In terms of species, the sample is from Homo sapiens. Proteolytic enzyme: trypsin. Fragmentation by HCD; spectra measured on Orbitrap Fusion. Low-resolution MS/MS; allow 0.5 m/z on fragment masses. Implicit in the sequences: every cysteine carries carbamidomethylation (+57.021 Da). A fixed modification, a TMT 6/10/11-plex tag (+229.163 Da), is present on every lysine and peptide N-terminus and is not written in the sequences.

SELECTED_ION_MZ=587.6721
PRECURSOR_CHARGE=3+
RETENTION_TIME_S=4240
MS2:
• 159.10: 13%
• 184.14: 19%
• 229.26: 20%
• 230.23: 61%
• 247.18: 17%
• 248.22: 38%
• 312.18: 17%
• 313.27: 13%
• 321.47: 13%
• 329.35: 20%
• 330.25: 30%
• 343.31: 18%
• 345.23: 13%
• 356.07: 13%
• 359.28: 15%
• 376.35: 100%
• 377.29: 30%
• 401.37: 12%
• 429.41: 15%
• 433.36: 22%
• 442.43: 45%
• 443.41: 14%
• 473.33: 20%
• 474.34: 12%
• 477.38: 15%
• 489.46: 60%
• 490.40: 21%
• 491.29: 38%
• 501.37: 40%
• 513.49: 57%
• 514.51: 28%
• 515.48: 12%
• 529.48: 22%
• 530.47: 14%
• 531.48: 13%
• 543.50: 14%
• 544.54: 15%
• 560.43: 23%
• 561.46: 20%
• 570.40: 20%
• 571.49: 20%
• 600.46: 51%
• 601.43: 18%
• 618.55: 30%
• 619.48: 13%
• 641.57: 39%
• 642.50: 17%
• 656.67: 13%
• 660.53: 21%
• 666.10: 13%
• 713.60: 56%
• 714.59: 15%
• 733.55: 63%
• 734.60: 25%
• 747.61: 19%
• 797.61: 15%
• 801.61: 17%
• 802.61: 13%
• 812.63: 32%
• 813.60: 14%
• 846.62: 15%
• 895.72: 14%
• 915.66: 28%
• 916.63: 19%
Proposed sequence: VLAQCNIDELK
ID confidence: very strong
Alternative assignments: nothing close
Molecular formula: C71[13C]8H135N17[15N]2O23S
Calculated monoisotopic mass: 1759.9908 Da
Protein's organism: Homo sapiens
Precursor neutral mass: 1759.994 Da
Assignments: 376.35 y1; 733.55 y4; 489.46 y2; 513.49 b3; 442.43 b2; 641.57 b4; 377.29 y1 isotope; 618.55 y3; 915.66 b6; 734.60 y4 isotope; 660.53 y9 2+; 490.40 y2 isotope; 329.35 b1; 916.63 b6 isotope; 801.61 b5; 642.50 b4 isotope; 846.62 y5; 443.41 b2 isotope; 619.48 y3 isotope; 401.37 b5 2+